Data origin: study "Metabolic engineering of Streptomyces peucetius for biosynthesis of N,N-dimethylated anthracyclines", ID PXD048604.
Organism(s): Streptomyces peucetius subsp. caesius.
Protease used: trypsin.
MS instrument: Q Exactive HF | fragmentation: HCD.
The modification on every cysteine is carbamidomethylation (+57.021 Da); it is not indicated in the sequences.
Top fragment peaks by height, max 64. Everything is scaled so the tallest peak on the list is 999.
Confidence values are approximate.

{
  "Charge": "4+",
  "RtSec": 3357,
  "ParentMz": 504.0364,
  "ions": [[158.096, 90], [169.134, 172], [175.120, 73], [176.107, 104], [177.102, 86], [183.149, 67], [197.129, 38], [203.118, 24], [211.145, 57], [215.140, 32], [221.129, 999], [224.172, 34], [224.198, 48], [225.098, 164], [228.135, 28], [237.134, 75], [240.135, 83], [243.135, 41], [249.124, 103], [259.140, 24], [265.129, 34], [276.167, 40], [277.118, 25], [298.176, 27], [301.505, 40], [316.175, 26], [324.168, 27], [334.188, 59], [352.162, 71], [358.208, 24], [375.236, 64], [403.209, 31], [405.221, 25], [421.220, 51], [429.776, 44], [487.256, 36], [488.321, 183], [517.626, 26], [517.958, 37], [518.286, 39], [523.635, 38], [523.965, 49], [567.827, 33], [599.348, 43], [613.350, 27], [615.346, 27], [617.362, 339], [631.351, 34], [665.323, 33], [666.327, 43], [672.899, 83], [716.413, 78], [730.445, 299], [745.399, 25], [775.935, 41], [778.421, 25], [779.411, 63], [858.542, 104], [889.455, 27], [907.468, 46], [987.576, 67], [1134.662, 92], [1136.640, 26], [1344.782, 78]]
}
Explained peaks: y1+ (175.120); y2+ (276.167); y3+ (375.236); y4+ (488.321); y5+ (617.362); y6+ (730.445); y7+ (858.542); y7++ (429.776); y8+ (987.576); y9+ (1134.662); y9++ (567.827); y11+ (1344.782); y11++ (672.899); y12++ (716.413); y13+++ (523.635); b2+ (249.124); y2-NH3+ (259.140); y3-NH3+ (358.208); y5-H2O+ (599.348); y13-H2O++ (775.935); a2+ (221.129); internal-PV-CO (169.134); internal-PI-CO (183.149); internal-PV (197.129); internal-PI (211.145); internal-IE-CO (215.140); internal-HS (225.098); internal-VH (237.134); internal-IE (243.135); internal-FE (277.118); internal-SPI (298.176); internal-VHS (324.168); internal-PVH (334.188); internal-PVHS (421.220); internal-PIFE (487.256); y13+++ isotope (523.965)
Peptide: TFPVHSPIFEKIELVTR (prob. 99%)
Chemical formula: C95H149N23O25
Mass error: +3.5 ppm
Share of listed intensity explained: 76%
Bond coverage: 13 of 16
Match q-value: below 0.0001
Taxon: Streptomyces peucetius
Measured neutral mass: 2012.116 Da